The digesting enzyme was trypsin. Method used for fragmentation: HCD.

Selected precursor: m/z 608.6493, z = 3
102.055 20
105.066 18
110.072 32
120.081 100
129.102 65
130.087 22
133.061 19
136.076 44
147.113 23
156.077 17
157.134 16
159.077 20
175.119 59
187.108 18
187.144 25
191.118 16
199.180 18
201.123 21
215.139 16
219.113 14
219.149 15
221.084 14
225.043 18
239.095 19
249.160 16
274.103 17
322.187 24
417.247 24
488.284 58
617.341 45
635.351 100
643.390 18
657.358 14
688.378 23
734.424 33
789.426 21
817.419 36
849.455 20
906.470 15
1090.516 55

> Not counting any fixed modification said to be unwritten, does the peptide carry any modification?
None to report.

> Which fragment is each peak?
175.119 [y(1) +R] | 417.247 [y(3) +IE] | 488.284 [y(4) +A] | 635.351 [y(5) +F] | 734.424 [y(6) +V] | 849.455 [y(7) +D] | 906.470 [y(8) +G] | 617.341 [b(5)] | 688.378 [b(6) +A] | 817.419 [b(7) +E] | 1090.516 [b(10) +TGD] | 219.149 [a(2)] | 789.426 [a(7)] | 159.077 [internal TG] | 191.118 [internal FA-CO] | 219.113 [internal FA] | 274.103 [internal TGD] | 102.055 [E immonium] | 120.081 [F immonium]

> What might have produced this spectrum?
VFRVDAETGDVFAIER (confidence 99%)

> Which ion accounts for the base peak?
Identity of m/z 635.351: y(5) - the last 5 residues (FAIER), charge 1+.

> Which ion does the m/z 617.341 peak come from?
Identity of m/z 617.341: b(5) - the first 5 residues (VFRVD), charge 1+.

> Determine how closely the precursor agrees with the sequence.
Calculated m/z: 608.6477; error: +2.6 ppm.

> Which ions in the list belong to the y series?
y1, y3, y4, y5, y6, y7 and y8.